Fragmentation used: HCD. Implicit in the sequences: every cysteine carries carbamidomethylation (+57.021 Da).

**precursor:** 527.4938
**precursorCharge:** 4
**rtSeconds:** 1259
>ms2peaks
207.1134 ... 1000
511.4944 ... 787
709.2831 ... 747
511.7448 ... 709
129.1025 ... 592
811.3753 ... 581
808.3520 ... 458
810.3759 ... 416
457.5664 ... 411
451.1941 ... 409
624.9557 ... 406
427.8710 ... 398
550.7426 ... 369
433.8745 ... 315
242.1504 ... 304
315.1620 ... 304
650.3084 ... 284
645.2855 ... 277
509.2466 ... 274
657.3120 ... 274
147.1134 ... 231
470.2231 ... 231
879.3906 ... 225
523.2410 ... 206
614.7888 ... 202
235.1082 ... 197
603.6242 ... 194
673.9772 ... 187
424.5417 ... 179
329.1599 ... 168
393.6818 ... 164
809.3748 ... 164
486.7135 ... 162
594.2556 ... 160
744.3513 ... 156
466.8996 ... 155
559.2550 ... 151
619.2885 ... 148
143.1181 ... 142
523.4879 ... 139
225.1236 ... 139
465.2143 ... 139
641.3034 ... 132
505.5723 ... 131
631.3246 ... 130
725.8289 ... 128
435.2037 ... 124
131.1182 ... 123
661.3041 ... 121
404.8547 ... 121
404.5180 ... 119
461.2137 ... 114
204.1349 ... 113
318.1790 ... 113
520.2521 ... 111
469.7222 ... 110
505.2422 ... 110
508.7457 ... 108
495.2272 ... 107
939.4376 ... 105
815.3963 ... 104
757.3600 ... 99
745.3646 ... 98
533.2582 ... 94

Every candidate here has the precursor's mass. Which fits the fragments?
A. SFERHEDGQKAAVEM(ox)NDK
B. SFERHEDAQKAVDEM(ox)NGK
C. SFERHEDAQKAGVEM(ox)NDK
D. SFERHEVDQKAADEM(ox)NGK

SFERHEDAQKAVDEM(ox)NGK, candidate B. How many b and y ions match? 11 for A, 26 for B, 18 for C and 18 for D.

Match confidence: high
Peaks accounted for: y1-H2O+ at 129.1025, y1+ at 147.1134, y2+ at 204.1349, a2+ at 207.1134, b2+ at 235.1082, y3+ at 318.1790, b5++ at 329.1599, b6++ at 393.6818, b11+++ at 433.8745, b7++ at 451.1941, y4+ at 465.2143, b12+++ at 466.8996, b8++ at 486.7135, b13+++ at 505.2422, b13+++ isotope at 505.5723, precursor-CH4SO++++ at 511.4944, precursor-CH4SO++++ isotope at 511.7448, b4+ at 520.2521, precursor-NH3++++ at 523.2410, precursor-NH3++++ isotope at 523.4879, b9++ at 550.7426, y5+ at 594.2556, b10++ at 614.7888, y16+++ at 624.9557, b11-H2O++ at 641.3034, y6-CH4SO+ at 645.2855, b11++ at 650.3084, b5+ at 657.3120, y12++ at 661.3041, y17+++ at 673.9772, y6+ at 709.2831, y13++ at 725.8289, y7-CH4SO+ at 744.3513, b13++ at 757.3600, y7+ at 808.3520, y8-CH4SO+ at 815.3963, y8+ at 879.3906